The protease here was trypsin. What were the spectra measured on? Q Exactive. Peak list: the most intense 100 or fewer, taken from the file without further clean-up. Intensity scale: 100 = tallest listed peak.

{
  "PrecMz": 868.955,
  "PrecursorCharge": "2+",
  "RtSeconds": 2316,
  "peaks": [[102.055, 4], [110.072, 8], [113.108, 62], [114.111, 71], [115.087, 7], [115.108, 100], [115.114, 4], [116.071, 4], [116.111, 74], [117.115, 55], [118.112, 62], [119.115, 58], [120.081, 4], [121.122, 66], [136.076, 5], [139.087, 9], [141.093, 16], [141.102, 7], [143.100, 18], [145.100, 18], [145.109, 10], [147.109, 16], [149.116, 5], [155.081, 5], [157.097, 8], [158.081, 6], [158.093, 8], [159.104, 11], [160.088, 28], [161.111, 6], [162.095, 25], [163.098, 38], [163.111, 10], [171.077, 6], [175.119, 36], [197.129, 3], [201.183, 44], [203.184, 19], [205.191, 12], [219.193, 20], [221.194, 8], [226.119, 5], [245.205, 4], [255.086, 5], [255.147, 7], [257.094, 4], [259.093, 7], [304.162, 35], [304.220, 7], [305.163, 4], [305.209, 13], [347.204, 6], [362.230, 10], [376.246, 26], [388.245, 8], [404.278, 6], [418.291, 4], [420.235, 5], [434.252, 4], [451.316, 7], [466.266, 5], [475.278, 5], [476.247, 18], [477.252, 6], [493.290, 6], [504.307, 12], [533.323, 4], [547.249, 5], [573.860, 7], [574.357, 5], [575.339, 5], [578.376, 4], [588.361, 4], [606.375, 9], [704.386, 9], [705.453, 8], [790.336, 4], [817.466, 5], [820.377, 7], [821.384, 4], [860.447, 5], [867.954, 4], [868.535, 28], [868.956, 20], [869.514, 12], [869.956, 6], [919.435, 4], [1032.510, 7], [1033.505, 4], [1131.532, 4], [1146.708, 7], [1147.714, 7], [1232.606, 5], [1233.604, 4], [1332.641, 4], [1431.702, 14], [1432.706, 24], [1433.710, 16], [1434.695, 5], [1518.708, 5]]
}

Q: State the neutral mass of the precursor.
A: M = (m/z − 1.00728) × 2 = 1735.895 Da.

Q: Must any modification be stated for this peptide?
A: Yes, specifically an iTRAQ 8-plex tag on the N-terminus.

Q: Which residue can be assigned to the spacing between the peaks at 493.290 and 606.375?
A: Delta = 113.085; match: leucine or isoleucine (L/I) (residue mass 113.084).

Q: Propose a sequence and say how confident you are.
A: [iTRAQ8plex]-TSLVIENEAGDER
How sure: 90%

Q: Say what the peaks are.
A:
175.119,y(1)
304.162,y(2)
547.249,y(5)
790.336,y(7)
1131.532,y(10)
493.290,b(2)
606.375,b(3)
705.453,b(4)
158.093,y(1)-NH3
475.278,b(2)-H2O
588.361,b(3)-H2O
578.376,a(3)
860.447,p-NH3 2+
868.956,p 2+
102.055,imm E
113.108,reporter
114.111,reporter
115.108,reporter
115.114,reporter
116.111,reporter
117.115,reporter
118.112,reporter
119.115,reporter
121.122,reporter
305.163,y(2) M+1

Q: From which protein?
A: Inter-alpha-trypsin inhibitor heavy chain H2 (ITIH2, P19823), residues 626 to 638.

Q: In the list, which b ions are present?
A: b2, b3 and b4.

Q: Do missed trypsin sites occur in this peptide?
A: No missed cleavages.

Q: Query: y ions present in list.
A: y1, y2, y5, y7 and y10.